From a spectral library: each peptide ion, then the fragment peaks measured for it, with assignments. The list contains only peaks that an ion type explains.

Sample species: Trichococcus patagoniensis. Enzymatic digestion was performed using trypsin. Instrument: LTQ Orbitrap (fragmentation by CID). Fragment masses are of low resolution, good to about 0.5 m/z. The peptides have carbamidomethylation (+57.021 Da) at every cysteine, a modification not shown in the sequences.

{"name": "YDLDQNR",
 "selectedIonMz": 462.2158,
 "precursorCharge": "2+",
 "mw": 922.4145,
 "MZ": [250.9,278.9,289.2,323.2,417.1,453.1,489.0,507.1,532.2,533.3,635.2,645.2,760.4],
 "relInt": [20,46,9,4,24,44,5,10,63,8,8,100,17],
 "assignment": ["a2","b2","y2","y5++","y3","precursor-H2O++","b4-H2O","b4","y4","y4 isotope","b5","y5","y6"]}
Confidence in the match: 99%

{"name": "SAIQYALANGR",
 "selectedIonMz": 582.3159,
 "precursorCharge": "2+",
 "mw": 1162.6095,
 "MZ": [232.1,346.2,400.1,417.3,446.7,503.1,530.1,573.5,601.2,634.1,730.2,764.5,892.4,915.2,916.1],
 "relInt": [10,56,20,78,18,41,58,23,37,30,15,100,55,24,12],
 "assignment": ["y2","y3","b4","y4","y8++","y9++","y5","precursor-H2O++","y6","b6","b7-NH3","y7","y8","b9-NH3","b9-NH3 isotope"]}
Confidence in the match: 99%

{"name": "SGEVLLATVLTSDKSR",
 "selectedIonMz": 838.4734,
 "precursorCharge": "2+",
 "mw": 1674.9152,
 "MZ": [390.4,486.0,505.5,592.3,599.0,642.2,652.2,670.2,693.4,771.2,789.2,806.5,905.5,906.7,1006.4,1007.4,1077.5,1078.6,1190.6,1303.7],
 "relInt": [34,15,7,9,32,9,27,16,32,17,8,49,30,13,49,9,100,8,38,10],
 "assignment": ["y3","b5","y4","y5","b6","a7","b7-H2O","b7","y6","b8","y7-NH3","y7","y8","y8 isotope","y9","y9 isotope","y10","y10 isotope","y11","y12"]}
Confidence in the match: 99%